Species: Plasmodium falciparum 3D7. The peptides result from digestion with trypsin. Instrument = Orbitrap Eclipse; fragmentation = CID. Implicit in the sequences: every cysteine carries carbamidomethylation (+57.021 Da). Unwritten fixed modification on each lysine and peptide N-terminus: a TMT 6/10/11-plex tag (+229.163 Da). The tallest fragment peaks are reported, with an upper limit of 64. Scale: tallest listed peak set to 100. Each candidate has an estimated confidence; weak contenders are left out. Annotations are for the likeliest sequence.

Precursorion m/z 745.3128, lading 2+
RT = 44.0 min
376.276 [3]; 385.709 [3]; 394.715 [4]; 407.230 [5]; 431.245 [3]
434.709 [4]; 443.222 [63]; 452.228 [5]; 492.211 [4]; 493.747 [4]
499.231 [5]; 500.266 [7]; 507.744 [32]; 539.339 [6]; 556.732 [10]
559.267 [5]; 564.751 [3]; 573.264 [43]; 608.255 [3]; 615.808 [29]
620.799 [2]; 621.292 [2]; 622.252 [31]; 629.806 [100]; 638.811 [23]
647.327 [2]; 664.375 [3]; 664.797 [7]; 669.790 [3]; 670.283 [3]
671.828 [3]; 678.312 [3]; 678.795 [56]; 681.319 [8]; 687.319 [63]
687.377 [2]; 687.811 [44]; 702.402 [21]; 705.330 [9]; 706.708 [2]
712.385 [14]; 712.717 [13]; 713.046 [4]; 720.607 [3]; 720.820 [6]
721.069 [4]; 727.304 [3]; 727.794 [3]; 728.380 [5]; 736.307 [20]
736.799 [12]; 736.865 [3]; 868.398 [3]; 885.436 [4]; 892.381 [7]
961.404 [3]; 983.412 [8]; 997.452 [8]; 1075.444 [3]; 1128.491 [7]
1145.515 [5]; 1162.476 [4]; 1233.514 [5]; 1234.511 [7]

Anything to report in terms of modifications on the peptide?
Yep: phosphorylation on S3.

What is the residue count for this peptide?
10 amino acid residues.

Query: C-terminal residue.
That is aspartate (D).

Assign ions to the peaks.
385.709: b5-H3PO4²⁺
431.245: b2
443.222: b6-H3PO4²⁺
492.211: b6²⁺
500.266: b3-H3PO4
507.744: b7-H3PO4²⁺
556.732: b7²⁺
573.264: b8-H3PO4²⁺
622.252: b8²⁺
629.806: b9-H3PO4²⁺
669.790: b9-H2O²⁺
670.283: b9-NH3²⁺
678.795: b9²⁺
736.307: p-H2O²⁺
736.799: p-NH3²⁺
885.436: b6-H3PO4
892.381: y7
961.404: y8-H3PO4
983.412: b6
1075.444: y9-H3PO4
1145.515: b8-H3PO4

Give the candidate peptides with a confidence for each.
1) SNS[Phospho]RNDEMLD, 0.98

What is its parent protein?
Apical membrane antigen 1 (PF3D7_1133400, Q7KQK5), residues 588 to 597.